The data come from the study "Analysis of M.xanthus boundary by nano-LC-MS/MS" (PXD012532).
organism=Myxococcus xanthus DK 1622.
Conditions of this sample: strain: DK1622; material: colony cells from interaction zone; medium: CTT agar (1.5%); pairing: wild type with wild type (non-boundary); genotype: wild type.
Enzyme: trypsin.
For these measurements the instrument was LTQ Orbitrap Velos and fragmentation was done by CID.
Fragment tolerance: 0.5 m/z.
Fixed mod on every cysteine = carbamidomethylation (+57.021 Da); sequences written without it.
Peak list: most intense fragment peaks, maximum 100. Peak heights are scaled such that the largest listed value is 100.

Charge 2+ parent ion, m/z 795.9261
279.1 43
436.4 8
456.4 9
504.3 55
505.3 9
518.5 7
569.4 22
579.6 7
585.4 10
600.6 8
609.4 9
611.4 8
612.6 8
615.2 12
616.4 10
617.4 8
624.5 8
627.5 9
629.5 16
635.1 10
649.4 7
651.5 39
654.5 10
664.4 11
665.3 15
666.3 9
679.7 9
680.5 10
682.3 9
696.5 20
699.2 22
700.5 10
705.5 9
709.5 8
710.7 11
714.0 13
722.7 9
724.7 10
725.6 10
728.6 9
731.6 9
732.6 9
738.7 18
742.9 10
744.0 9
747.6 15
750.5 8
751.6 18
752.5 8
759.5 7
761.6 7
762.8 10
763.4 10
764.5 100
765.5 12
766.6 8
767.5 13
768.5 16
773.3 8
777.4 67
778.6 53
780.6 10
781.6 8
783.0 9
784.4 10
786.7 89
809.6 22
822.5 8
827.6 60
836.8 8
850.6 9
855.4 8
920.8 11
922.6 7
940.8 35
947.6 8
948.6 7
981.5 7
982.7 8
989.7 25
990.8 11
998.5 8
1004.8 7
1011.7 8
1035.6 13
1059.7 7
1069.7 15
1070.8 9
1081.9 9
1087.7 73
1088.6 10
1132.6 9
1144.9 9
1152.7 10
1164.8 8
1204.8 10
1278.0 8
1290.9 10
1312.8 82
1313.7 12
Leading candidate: VTLLEDGVLFGPAPY, 0.99
Modifications: none
Calculated monoisotopic mass: 1589.8341 Da
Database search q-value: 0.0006
From protein: TonB dependent receptor (MXAN_5023, Q1D2E5)
Residues: 178-192
Observed mass: 1589.838 Da
Cleavage: one end was not made by the enzyme
Residues whose order the peaks leave open: V1-L4, D6-V8, G11-A13, P14-Y15
Ion assignments: 764.5 y7; 786.7 p-H2O^2; 1312.8 b13; 1087.7 b10; 827.6 b8; 504.3 y5; 279.1 y2; 651.5 y6; 940.8 b9; 809.6 b8-H2O; 1069.7 b10-H2O; 1035.6 y10; 1313.7 b13 isotope; 765.5 y7 isotope; 1088.6 b10 isotope; 505.3 y5 isotope; 1070.8 b10-H2O isotope; 1164.8 y11; 1059.7 a10; 922.6 b9-H2O